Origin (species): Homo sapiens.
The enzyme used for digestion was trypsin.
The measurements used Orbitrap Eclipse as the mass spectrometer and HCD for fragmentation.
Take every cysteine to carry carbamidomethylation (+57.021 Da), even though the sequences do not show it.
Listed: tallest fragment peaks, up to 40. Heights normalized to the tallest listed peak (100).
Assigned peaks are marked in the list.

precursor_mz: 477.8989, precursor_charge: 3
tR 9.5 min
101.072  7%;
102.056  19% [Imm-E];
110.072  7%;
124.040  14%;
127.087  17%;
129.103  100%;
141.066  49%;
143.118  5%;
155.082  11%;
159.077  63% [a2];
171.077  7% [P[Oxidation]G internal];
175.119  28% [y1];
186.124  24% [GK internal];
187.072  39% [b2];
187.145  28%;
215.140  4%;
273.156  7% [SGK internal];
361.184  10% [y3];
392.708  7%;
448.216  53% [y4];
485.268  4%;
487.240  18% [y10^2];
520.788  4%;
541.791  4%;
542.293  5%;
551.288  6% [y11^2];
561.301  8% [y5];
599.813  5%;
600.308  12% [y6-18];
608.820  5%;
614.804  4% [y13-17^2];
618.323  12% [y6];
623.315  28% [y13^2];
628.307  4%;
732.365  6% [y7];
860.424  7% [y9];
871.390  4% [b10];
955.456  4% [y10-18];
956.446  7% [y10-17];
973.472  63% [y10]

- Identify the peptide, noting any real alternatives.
  GESGKP[Oxidation]GANGLSGER [fairly high, 90%]

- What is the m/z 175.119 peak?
  The signal at m/z 175.119 is annotated y1: the last residue (R), charge 1+.

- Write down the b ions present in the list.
  b2 and b10.

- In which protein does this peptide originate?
  Collagen alpha-1(III) chain (COL3A1, P02461), residues 978 to 992.